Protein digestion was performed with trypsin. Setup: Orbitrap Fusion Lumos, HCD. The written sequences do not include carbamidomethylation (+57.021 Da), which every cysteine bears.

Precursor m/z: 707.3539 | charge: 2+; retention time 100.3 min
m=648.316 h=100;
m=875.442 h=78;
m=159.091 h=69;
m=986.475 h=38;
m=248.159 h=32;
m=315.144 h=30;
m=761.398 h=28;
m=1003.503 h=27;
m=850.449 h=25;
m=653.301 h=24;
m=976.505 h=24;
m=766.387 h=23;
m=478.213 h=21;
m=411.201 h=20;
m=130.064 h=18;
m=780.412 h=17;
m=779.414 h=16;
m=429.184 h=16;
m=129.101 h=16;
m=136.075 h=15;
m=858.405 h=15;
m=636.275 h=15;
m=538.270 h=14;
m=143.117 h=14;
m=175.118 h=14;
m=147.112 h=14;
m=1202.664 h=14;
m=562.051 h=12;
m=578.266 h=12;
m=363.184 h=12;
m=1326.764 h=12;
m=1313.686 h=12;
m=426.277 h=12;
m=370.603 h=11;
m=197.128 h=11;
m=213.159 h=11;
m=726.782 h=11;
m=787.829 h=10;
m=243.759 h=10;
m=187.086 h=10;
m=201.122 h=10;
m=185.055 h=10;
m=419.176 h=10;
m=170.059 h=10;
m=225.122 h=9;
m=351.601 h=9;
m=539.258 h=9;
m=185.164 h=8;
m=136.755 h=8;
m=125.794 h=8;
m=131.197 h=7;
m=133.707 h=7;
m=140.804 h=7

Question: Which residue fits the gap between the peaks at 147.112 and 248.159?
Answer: The observed gap, 101.047, agrees with the residue mass of threonine (T), 101.048.

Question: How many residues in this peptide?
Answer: Residue count: 12.

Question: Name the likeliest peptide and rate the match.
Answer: (pyro)-QIWQNLGLDDTK - confident, 99%

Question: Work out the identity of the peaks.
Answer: y1-H2O 129.10; y1 147.11; W immonium 159.09; a2 197.13; b2 225.12; y2 248.16; int(WQ) 315.14; y3 363.18; b3 411.20; int(WQN) 429.18; y4 478.21; b4 539.26; b5-NH3 636.28; y6 648.32; b5 653.30; y7 761.40; b6 766.39; y8 875.44; y9-NH3 986.48; y9 1003.50

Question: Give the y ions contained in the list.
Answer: y1, y2, y3, y4, y6, y7, y8 and y9.